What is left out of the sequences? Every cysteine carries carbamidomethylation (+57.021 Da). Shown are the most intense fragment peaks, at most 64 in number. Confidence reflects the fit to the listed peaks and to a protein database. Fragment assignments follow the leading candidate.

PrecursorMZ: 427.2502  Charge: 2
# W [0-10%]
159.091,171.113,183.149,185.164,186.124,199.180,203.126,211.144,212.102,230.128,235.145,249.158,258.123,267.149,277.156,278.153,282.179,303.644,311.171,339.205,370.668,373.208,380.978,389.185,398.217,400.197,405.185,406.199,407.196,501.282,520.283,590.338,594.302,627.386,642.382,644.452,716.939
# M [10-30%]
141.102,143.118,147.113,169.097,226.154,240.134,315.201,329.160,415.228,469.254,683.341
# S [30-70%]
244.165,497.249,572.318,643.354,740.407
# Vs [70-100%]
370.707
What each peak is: 147.113 y1, 244.165 y2, 315.201 y3, 501.282 y4, 572.318 y5, 643.354 y6, 740.407 y7, 370.707 y7^2+, 211.144 b2, 282.179 b3, 226.154 y2-H2O, 183.149 a2, 141.102 internal PA-CO, 169.097 internal PA, 230.128 internal AW-CO, 240.134 internal PAA, 258.123 internal AW, 329.160 internal AAW, 400.197 internal AAWA, 497.249 internal PAAWA, 594.302 internal PAAWAP, 159.091 immonium W
ID: IPAAWAPK (0.99)
PTMs: none | Elemental formula: C42H64N10O9 | Theoretical neutral mass: 852.4858 Da | Precursor error: +0.1 ppm | Share of listed intensity explained: 77% | Bond coverage: 7 of 7 | Residues whose order the peaks leave open: none

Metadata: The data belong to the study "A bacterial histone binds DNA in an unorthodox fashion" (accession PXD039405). Sample details: organism: Bdellovibrio bacteriovorus; material: cells; extract: whole cell extract; method: Q Exactive, HCD, 120 min gradient. Proteins were digested with trypsin. The fragmentation method was HCD.